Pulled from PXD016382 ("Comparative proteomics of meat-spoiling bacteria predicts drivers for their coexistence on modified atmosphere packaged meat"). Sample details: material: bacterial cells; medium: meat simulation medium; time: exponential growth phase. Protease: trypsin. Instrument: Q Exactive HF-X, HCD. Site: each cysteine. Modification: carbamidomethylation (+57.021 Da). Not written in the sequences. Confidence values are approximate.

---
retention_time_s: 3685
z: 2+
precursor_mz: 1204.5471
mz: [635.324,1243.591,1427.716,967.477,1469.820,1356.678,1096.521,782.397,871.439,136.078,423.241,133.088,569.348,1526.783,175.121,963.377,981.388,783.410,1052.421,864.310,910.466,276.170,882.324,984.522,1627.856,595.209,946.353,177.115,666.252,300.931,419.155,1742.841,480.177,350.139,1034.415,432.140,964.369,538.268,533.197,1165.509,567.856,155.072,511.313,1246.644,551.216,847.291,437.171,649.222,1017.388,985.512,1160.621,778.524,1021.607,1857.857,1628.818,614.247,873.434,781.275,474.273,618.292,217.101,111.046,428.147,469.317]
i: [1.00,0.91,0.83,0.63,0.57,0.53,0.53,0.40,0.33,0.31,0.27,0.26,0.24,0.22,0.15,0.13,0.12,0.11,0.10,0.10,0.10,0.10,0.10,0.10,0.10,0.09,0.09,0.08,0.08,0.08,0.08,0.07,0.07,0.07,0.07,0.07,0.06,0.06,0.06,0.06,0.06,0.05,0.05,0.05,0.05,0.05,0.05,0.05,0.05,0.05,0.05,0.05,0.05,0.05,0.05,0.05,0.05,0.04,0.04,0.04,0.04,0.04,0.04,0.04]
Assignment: ADYSNDDTVALFEGQFPDFTR 90%
Formula: C107H150N26O38
Calculated mass: 2407.0604 Da
Mass error: +8.0 ppm
Cleavages seen: 17 of 20
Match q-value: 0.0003
Precursor neutral mass: 2407.080 Da
Order not shown by the fragments: A1-Y3, G14-Q15
Ions assigned:
immonium Y	136.078
y1	175.121
y2	276.170
b3	350.139
b4-H2O	419.155
y3	423.241
internal-SNDD	432.140
b4	437.171
internal-DYSN	480.177
y4	538.268
b5	551.216
y5-NH3	618.292
y5	635.324
b6-NH3	649.222
b6	666.252
b7	781.275
y6	782.397
b8-H2O	864.310
b8	882.324
b9-H2O	963.377
b9-NH3	964.369
y8	967.477
b9	981.388
b10-H2O	1034.415
b10	1052.421
y9	1096.521
b11	1165.509
y10	1243.591
y11	1356.678
y12	1427.716
y13	1526.783
y15	1742.841